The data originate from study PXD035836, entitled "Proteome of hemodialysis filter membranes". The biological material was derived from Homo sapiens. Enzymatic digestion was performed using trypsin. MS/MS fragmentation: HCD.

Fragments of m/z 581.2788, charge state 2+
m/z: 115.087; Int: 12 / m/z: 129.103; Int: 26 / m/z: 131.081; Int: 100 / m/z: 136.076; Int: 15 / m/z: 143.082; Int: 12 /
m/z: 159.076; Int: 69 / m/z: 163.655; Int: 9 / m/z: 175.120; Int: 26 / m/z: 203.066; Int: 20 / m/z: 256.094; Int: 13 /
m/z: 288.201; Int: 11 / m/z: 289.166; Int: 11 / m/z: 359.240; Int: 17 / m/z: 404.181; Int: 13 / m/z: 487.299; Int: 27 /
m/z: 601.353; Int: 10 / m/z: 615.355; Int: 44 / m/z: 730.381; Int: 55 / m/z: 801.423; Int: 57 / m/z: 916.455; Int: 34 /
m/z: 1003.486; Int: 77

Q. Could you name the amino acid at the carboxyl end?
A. That is arginine (R).

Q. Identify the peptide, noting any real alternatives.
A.
#1 SASDADQQALR: secure

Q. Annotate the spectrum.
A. a(2) at 131.081 | y(9) at 1003.486 | b(2) at 159.076 | y(7) at 801.423 | y(6) at 730.381 | y(5) at 615.355 | y(8) at 916.455 | y(4) at 487.299 | y(1) at 175.120 | int. SD at 203.066 | y(3) at 359.240 | y(2) at 288.201

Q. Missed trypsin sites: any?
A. None present.

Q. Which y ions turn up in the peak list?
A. y1, y2, y3, y4, y5, y6, y7, y8 and y9.